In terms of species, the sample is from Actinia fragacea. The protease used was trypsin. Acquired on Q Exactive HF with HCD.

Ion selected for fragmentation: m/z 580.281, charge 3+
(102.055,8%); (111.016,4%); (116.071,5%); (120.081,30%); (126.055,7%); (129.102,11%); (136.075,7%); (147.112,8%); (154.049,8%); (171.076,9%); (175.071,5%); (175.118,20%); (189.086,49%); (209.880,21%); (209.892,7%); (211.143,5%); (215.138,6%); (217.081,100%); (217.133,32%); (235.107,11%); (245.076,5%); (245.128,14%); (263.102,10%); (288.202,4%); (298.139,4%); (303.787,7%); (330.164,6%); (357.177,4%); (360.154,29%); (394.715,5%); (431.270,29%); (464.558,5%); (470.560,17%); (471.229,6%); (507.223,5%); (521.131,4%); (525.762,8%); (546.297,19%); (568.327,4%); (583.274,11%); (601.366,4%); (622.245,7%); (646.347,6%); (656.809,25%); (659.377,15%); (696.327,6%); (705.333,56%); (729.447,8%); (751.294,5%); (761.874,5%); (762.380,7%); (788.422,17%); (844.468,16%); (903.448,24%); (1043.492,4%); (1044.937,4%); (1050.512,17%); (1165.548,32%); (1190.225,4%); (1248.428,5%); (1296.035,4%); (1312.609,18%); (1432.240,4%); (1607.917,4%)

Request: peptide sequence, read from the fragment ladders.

The precursor sits at m/z 580.281 with charge 3+, so the neutral mass is 1737.821 Da.

y series from the C-terminal end, starting value H2O + H+ (19.018):
y1 175.118: +156.100 = R
y(n) 431.270: +256.152 = a gap consistent with K + Q
y(n) 546.297: +115.027 = D
y(n) 659.377: +113.080 = L/I
y(n) 788.422: +129.045 = E
y(n) 903.448: +115.026 = D
y(n) 1050.512: +147.064 = F
y(n) 1165.548: +115.036 = D
y(n) 1312.609: +147.061 = F
Last y ion to whole peptide (MH+): 426.22 = a gap, left open

Beginning at a proton (1.007), read the b ions from the N-terminus:
b2 217.081: +216.074 = a gap consistent with D + T, or E + S
b3 330.164: +113.083 = L/I

Given the precursor mass, the b ion at 330.164 and the y ion at 1312.609 break bonds that are 97.06 apart: P

Combined: <216.074>LPFDFDELD<256.152>R. These steps give only the mass of each gap. Mass does not tell L from I, so L stands for either.

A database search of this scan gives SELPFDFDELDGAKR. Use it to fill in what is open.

- SE: calculated 216.075, observed 216.074
- GAK: calculated 256.154, observed 256.152
The whole peptide comes to 1737.821 Da, against 1737.821 measured.

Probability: 99%
Interpreted peaks: E immonium at 102.055 | F immonium at 120.081 | y1 at 175.118 | a2 at 189.086 | internal-LP at 211.143 | b2 at 217.081 | internal-PF-28 at 217.133 | internal-FD-28 at 235.107 | internal-DE at 245.076 | internal-PF at 245.128 | internal-FD at 263.102 | b3 at 330.164 | internal-LDGA at 357.177 | internal-PFD at 360.154 | y7^2 at 394.715 | y4 at 431.270 | y12^3 at 470.560 | internal-PFDF at 507.223 | y9^2 at 525.762 | y5 at 546.297 | y10^2 at 583.274 | internal-PFDFD at 622.245 | y11^2 at 656.809 | y6 at 659.377 | y12-18^2 at 696.327 | y12^2 at 705.333 | internal-PFDFDE at 751.294 | y13^2 at 761.874 | y13^2 iso1 at 762.380 | y7 at 788.422 | y8 at 903.448 | y9 at 1050.512 | y10 at 1165.548 | y11 at 1312.609